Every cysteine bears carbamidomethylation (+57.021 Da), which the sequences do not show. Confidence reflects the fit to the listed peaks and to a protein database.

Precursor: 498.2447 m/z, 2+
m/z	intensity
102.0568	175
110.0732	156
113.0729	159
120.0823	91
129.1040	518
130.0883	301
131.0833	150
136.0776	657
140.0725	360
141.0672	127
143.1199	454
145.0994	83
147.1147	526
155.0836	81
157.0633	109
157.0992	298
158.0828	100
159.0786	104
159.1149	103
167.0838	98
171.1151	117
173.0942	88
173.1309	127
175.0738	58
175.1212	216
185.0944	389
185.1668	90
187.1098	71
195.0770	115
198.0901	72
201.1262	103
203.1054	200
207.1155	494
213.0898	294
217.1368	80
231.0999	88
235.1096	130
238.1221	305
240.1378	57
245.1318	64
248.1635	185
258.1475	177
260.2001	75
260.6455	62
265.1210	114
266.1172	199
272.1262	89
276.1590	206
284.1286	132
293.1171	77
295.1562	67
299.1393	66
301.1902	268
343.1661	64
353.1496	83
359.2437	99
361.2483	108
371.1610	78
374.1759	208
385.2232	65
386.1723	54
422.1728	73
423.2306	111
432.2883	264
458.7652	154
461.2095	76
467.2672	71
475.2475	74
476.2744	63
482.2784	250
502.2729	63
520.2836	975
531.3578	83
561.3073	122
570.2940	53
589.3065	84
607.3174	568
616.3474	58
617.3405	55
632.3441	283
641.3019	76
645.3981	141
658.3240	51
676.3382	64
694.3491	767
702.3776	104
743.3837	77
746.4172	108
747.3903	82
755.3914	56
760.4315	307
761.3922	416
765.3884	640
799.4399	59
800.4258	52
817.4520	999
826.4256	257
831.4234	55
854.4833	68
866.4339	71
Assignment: ETASSPFEK (confident, 99%)
Modifications: none
Precursor mass error: +14.2 ppm
Share of listed intensity explained: 37%
Bonds covered: 8 of 8
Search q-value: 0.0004
Source protein: ATP-dependent DNA helicase (pcrA, A0AAW8R718)
Position in protein: 162-170
Organism: Carnobacterium divergens
Residues whose order the peaks leave open: none
Peak assignments: 102.0568: a1, 120.0823: imm F, 129.1040: y1-18, 130.0883: y1-17, 147.1147: y1, 203.1054: a2, 213.0898: b2-18, 231.0999: b2, 258.1475: y2-18, 260.6455: y4^2+, 272.1262: internal-SSP, 276.1590: y2, 284.1286: b3-18, 295.1562: y5-18^2+, 343.1661: internal-ASSP, 371.1610: b4-18, 374.1759: internal-PFE, 423.2306: y3, 461.2095: internal-SPFE, 502.2729: y4-18, 520.2836: y4, 589.3065: y5-18, 607.3174: y5, 676.3382: y6-18, 694.3491: y6, 765.3884: y7, 866.4339: y8

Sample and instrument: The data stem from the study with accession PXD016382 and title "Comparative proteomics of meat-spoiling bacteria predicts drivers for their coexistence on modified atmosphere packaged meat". Proteins were cut into peptides with trypsin. Instrument: Q Exactive HF-X (fragmentation by HCD).